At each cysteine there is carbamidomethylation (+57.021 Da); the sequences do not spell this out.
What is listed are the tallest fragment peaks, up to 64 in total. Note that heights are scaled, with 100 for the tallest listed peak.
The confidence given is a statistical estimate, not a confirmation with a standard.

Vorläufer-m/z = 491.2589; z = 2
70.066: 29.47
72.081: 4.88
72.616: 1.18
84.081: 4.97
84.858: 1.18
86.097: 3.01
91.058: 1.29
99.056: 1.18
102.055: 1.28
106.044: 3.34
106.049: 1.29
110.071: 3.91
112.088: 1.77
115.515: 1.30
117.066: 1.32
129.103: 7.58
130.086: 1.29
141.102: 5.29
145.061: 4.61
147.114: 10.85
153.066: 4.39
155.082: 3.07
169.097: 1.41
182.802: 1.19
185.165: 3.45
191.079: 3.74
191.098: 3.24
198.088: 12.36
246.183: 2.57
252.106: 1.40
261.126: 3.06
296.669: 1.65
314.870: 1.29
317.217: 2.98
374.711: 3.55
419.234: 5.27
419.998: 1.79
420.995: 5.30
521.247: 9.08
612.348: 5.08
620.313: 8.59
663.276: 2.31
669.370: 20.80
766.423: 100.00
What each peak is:
m/z 147.114: y1
m/z 246.183: y2
m/z 317.217: y3
m/z 612.348: y6
m/z 669.370: y7
m/z 766.423: y8
m/z 419.234: y9²⁺
m/z 145.061: b2
m/z 129.103: y1-H2O
m/z 130.086: y1-NH3
m/z 374.711: y8-H2O²⁺
m/z 198.088: b3-H2O
m/z 117.066: a2
m/z 141.102: int AP-CO
m/z 155.082: int PG
m/z 169.097: int AP
m/z 521.247: int PGGTHA
m/z 70.066: imm. P
m/z 72.081: imm. V
m/z 84.081: imm. K-NH3
m/z 110.071: imm. H
Likeliest peptide: GSAPGGTHAVK
Posterior probability: 0.99
Formula: C41H68N14O14
Calculated monoisotopic mass: 980.5039 Da
Precursor mass error: -0.7 ppm
Share of listed intensity explained: 81%
Protein: LPXTG cell wall anchor domain-containing protein (SRIMR7_14800, A0ABY3Z0B5)
Protein positions: 283-293
Measured neutral mass: 980.503 Da
Residues whose order the peaks leave open: G1-S2, G6-H8

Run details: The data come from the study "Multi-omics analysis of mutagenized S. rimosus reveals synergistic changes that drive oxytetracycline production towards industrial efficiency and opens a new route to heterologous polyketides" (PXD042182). Sample source (organism): Streptomyces rimosus subsp. rimosus. Conditions of this sample: material: cells. The digest was prepared with trypsin. Acquisition was done on Q Exactive HF. Fragments with a clear isotope pattern were recalculated as singly charged ions.